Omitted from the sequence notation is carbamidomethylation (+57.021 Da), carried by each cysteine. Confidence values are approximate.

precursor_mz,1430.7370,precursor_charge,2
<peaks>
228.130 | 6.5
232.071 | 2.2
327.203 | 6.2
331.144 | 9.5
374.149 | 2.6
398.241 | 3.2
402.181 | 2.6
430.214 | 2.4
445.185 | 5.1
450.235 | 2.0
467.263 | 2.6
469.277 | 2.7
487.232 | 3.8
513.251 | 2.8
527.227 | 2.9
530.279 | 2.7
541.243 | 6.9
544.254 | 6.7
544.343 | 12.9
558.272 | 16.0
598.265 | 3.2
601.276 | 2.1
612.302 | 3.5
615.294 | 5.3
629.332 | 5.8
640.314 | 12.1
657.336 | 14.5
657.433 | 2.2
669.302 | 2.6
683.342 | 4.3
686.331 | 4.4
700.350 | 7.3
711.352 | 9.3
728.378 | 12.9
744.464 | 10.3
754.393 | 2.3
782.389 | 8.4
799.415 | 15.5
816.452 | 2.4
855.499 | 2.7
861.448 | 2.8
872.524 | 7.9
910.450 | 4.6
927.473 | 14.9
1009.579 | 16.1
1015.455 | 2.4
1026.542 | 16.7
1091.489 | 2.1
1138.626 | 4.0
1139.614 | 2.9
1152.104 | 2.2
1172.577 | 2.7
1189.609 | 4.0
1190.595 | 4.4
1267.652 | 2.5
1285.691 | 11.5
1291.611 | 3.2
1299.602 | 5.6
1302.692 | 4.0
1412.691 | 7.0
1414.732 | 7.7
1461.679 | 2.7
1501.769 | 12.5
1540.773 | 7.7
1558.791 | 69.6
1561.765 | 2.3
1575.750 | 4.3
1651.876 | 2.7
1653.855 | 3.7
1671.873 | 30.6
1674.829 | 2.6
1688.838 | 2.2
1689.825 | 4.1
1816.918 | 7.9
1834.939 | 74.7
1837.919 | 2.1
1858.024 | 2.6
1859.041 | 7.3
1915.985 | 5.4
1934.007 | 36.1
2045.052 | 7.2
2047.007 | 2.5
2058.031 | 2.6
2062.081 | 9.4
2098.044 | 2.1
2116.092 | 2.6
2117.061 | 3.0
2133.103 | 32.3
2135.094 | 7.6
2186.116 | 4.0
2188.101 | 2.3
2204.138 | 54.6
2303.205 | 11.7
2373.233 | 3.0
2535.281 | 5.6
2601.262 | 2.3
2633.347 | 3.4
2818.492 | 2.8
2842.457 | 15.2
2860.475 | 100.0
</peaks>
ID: LNVCAVAAQVYIGSEFEHQSIGNIIK - 99%
Formula: C127H202N34O39S; Precursor error: +0.2 ppm; Matched intensity: 80%
Labelled peaks:
prec	2860.475
y16	1834.939
y14	1558.791
y20	2204.138
y17	1934.007
y19	2133.103
y15	1671.873
b10	1026.542
y9	1009.579
b5	558.272
b8	799.415
b9	927.473
b6	657.336
b7	728.378
y5	544.343
y13	1501.769
b6-NH3	640.314
y21	2303.205
y11	1285.691
y7	744.464
int(VCA)	331.144
y18	2062.081
b7-NH3	711.352
b8-NH3	782.389
y8	872.524
y16-H2O	1816.918
y12	1414.732
y14-H2O	1540.773
y18-NH3	2045.052
b5-NH3	541.243
b3	327.203
y17-H2O	1915.985
int(NVCA)	445.185
b9-NH3	910.450
b12	1302.692
y10	1138.626
b11	1189.609
y20-H2O	2186.116
b4	487.232
y15-H2O	1653.855
y24	2633.347
int(IGNI)	398.241
a5	530.279
y8-NH3	855.499
b11-NH3	1172.577
int(CAVA)	402.181
int(NVC)	374.149
y19-NH3	2116.092
y23^2	1267.652
int(VCAV)	430.214
b24	2601.262
y6	657.433
y21^2	1152.104

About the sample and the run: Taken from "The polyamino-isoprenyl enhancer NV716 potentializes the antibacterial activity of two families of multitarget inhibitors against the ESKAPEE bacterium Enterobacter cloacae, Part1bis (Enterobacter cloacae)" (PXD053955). Sample organism: Enterobacter cloacae. Experimental condition: strain: ATCC 23355; material: cell lysate; extract: streptavidin enrichment of click-labelled proteins. Enzyme used for proteolysis: trypsin. The experiment used Q Exactive Plus as its mass spectrometer. These are deconvoluted peaks, so an ion of higher charge, the precursor included, can appear at its 1+ m/z.